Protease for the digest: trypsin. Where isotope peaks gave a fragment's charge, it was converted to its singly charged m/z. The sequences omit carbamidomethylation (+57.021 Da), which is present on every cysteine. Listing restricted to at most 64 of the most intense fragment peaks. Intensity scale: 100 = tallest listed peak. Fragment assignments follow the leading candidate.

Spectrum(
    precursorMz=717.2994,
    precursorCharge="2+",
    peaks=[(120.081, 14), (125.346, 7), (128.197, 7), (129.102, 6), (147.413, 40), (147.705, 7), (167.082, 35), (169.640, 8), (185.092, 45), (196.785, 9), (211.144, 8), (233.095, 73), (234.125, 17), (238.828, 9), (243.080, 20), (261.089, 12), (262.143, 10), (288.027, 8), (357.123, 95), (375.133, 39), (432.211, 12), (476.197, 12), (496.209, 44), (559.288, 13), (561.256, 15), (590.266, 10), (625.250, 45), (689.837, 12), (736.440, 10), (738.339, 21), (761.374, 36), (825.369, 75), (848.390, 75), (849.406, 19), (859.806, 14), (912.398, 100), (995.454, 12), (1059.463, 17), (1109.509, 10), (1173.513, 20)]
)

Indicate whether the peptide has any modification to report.
Yes. Modification list: oxidation on M10.

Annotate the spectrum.
Imm-F 120.081
y1-H2O 129.102
a2 233.095
b2-H2O 243.080
b2 261.089
y2 262.143
b3-H2O 357.123
b3 375.133
y4-CH4SO 432.211
y4 496.209
y5-CH4SO 561.256
y5 625.250
y6 738.339
y7-CH4SO 761.374
y7 825.369
y8 912.398
y9 1059.463
y10-CH4SO 1109.509
y10 1173.513

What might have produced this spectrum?
EMNFSSIESM[Oxidation]DK, confident